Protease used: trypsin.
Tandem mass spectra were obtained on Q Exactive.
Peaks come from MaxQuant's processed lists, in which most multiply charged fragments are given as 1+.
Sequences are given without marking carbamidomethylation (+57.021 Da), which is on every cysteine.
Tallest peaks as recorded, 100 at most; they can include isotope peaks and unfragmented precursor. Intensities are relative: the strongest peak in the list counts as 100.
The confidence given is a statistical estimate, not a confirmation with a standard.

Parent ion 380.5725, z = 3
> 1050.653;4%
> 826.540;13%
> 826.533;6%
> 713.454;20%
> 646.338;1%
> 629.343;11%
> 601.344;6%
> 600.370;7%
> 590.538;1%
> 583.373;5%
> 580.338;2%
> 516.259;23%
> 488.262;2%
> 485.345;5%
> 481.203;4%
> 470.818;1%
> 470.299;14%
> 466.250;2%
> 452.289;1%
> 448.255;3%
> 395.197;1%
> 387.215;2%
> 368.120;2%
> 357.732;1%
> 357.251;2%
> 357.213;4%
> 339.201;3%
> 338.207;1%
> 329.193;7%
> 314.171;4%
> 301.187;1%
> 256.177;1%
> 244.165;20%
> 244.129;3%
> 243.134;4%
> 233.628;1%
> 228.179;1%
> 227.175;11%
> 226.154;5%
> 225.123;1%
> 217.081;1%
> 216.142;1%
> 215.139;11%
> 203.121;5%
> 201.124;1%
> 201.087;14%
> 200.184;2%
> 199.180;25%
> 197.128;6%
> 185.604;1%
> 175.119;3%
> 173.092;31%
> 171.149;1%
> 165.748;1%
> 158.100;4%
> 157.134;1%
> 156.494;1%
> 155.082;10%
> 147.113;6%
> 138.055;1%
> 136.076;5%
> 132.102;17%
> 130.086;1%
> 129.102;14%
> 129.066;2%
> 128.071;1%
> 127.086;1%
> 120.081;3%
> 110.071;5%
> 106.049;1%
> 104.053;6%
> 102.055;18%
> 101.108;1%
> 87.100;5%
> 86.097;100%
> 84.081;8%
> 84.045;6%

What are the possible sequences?
AEILLDKLPK
Estimated confidence: high, 99%

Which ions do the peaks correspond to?
| m/z | ion |
|---|---|
| 147.113 | y_1 |
| 244.165 | y_2 |
| 357.251 | y_3 |
| 485.345 | y_4 |
| 600.370 | y_5 |
| 713.454 | y_6 |
| 826.540 | y_7 |
| 201.087 | b_2 |
| 314.171 | b_3 |
| 129.102 | y_1-H2O |
| 130.086 | y_1-NH3 |
| 226.154 | y_2-H2O |
| 1050.653 | y_9-H2O |
| 173.092 | a_2 |
| 199.180 | int IL-CO |
| 215.139 | int EI-CO |
| 225.123 | int EI-H2O |
| 227.175 | int IL |
| 243.134 | int EI |
| 244.129 | int DK |
| 357.213 | int LDK |
| 470.299 | int LLDK |
| 84.045 | immonium E-H2O |
| 84.081 | immonium K-NH3 |
| 86.097 | immonium L/I |
| 101.108 | immonium K |
| 102.055 | immonium E |
| 87.100 | immonium L/I iso1 |
| 200.184 | int IL-CO iso1 |
| 216.142 | int EI-CO iso1 |
| 228.179 | int IL iso1 |